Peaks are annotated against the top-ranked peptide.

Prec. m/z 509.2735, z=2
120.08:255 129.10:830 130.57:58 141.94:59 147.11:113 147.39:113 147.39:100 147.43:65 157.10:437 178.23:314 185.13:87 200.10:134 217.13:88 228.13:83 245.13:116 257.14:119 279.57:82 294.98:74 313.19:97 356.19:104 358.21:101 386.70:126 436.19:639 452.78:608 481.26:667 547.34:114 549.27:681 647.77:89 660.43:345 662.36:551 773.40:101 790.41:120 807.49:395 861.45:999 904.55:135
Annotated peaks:
ion	m/z
y1	147.11
y3	436.19
y4	549.27
y5	662.36
y6	790.41
y7	861.45
b1	157.10
b2	228.13
b3	356.19
y6-H2O++	386.70
a1	129.10
internal AQ	200.10
internal AQL	313.19
Proposed peptide: (carb)-IAQLIC(cam)EK
Chance of being right: 90%
Modified residues: carbamylation on the N-terminus and carbamidomethylation on C6 | Elemental formula: C43H76N12O14S | Calculated mass: 1016.5325 Da | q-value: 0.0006 | Organism: Trichoplusia ni | Neutral mass: 1016.532 Da

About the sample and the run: The study covers Spodoptera frugiperda and Trichoplusia ni. Sample conditions: strain: High Five; material: cells; extract: tryptic peptides, high pH reversed-phase prefractionated; method: MaxQuant Andromeda peak list, HCD FTMS. The digestion used trypsin. Where isotope peaks gave a fragment's charge, it was converted to its singly charged m/z.